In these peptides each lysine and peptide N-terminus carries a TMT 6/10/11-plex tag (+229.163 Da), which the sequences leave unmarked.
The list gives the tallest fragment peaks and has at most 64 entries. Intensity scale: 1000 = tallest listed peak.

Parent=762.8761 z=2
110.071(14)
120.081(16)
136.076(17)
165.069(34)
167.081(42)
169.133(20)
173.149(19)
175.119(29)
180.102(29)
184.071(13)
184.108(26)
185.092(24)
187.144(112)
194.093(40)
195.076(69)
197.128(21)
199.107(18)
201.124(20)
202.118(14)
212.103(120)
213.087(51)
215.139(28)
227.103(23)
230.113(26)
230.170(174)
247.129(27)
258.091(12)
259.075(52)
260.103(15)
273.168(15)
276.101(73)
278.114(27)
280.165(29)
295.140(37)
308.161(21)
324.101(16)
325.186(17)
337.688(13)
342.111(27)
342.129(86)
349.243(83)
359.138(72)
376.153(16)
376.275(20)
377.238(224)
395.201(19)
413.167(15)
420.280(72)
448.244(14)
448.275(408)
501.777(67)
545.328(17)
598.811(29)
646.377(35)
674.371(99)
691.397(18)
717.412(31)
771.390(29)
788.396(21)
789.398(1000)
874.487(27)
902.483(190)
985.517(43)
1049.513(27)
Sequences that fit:
- FAPEDIM[Oxidation]QTID | very strong, 99%
Modified residues: oxidation on M7
Chemical formula: C64[13C]4H106N13[15N]O23S
Theoretical neutral mass: 1523.7381 Da
Intensity explained: 75%
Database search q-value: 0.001
Neutral mass: 1523.738 Da
Order taken from the database: Q8-T9, I10-D11
Assigned peaks:
110.071(14) <unassigned>
120.081(16) <imm F>
136.076(17) <unassigned>
165.069(34) <unassigned>
167.081(42) <unassigned>
169.133(20) <unassigned>
173.149(19) <unassigned>
175.119(29) <unassigned>
180.102(29) <unassigned>
184.071(13) <unassigned>
184.108(26) <unassigned>
185.092(24) <unassigned>
187.144(112) <TI-CO internal>
194.093(40) <unassigned>
195.076(69) <unassigned>
197.128(21) <TI-H2O internal>
199.107(18) <PE-CO internal>
201.124(20) <unassigned>
202.118(14) <QT-CO internal>
212.103(120) <QT-H2O internal>
213.087(51) <unassigned>
215.139(28) <TI internal>
227.103(23) <PE internal>
230.113(26) <QT internal>
230.170(174) <cleaved tag>
247.129(27) <y2>
258.091(12) <unassigned>
259.075(52) <unassigned>
260.103(15) <unassigned>
273.168(15) <unassigned>
276.101(73) <M[Oxidation]Q internal>
278.114(27) <unassigned>
280.165(29) <unassigned>
295.140(37) <unassigned>
308.161(21) <unassigned>
324.101(16) <unassigned>
325.186(17) <unassigned>
337.688(13) <unassigned>
342.111(27) <unassigned>
342.129(86) <PED internal>
349.243(83) <a1>
359.138(72) <unassigned>
376.153(16) <DIM[Oxidation] internal>
376.275(20) <unassigned>
377.238(224) <b1>
395.201(19) <unassigned>
413.167(15) <APED internal>
420.280(72) <a2>
448.244(14) <unassigned>
448.275(408) <b2>
501.777(67) <unassigned>
545.328(17) <b3>
598.811(29) <unassigned>
646.377(35) <a4>
674.371(99) <b4>
691.397(18) <unassigned>
717.412(31) <unassigned>
771.390(29) <b5-H2O>
788.396(21) <unassigned>
789.398(1000) <b5>
874.487(27) <a6>
902.483(190) <b6>
985.517(43) <b7-CH4SO>
1049.513(27) <b7>

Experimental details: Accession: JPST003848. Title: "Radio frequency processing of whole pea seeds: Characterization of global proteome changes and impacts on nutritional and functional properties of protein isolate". Organism: Lathyrus oleraceus subsp. oleraceus. Experimental condition: material: seed protein isolate. The proteins had been digested by trypsin. The fragmentation method was HCD, and the measurements were made on Q Exactive.